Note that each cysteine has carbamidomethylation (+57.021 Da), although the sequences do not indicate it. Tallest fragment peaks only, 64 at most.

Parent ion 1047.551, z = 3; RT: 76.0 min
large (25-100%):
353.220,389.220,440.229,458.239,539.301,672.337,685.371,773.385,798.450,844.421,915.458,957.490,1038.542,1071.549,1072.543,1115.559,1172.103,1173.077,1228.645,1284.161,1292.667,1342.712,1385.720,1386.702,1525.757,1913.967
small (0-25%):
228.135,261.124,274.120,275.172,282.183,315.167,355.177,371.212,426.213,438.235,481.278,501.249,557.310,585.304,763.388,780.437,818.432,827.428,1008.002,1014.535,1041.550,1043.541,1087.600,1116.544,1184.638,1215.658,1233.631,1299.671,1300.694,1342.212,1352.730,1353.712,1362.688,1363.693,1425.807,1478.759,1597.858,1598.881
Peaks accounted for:
1525.757: y14+
1172.103: y22++
1115.559: y21++
1292.667: y24++
957.490: y17++
1385.720: y26++
1228.645: y23++
1071.549: y10+
389.220: PYK internal
915.458: y8+
844.421: y7+
440.229: b4-H2O+
1342.712: y25++ isotope
1284.161: y24-NH3++
773.385: y6+
458.239: b4+
539.301: b5-H2O+
798.450: b7+
685.371: b6+
1913.967: y17+
672.337: y5+
1184.638: y11+
438.235: y3+
1008.002: y18++
261.124: PY internal
1299.671: y12+
371.212: b3+
1597.858: b15-H2O+
557.310: b5+
827.428: y15++
228.135: VQ internal
274.120: WS internal
275.172: y2+
780.437: b7-H2O+
1342.212: y25++
1014.535: y9+
763.388: y14++
1598.881: b15-NH3+
1478.759: y27++
585.304: y4+
315.167: SVQ internal
1043.541: y19++
818.432: y15-H2O++
501.249: WSVQ internal
1041.550: precursor-H2O+++
Rank 1: LAWSVQILSGATPYKPEDIGVAATSFYQK
Assignment confidence: 99%
Theoretical neutral mass: 3139.6230 Da
Intensity explained: 77%
Backbone bonds with an ion: 23 of 28
Source protein: Fatty acid synthase (PSYICH_LOCUS15116, A0A9P0DBQ1)
Residues: 2278-2306
Taxon: Psylliodes chrysocephalus
Precursor neutral mass: 3139.631 Da
Order not fixed by the main ion series: L1-A2, S9-G10, P13-Y14, P16-E17, Q28-K29

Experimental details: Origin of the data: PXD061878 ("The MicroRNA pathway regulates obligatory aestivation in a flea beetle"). This one is from Psylliodes chrysocephalus. Recorded for this sample: material: whole body, adult females (pool of 4). Proteolysis: trypsin. Instrument used: Q Exactive. Fragmentation used: HCD.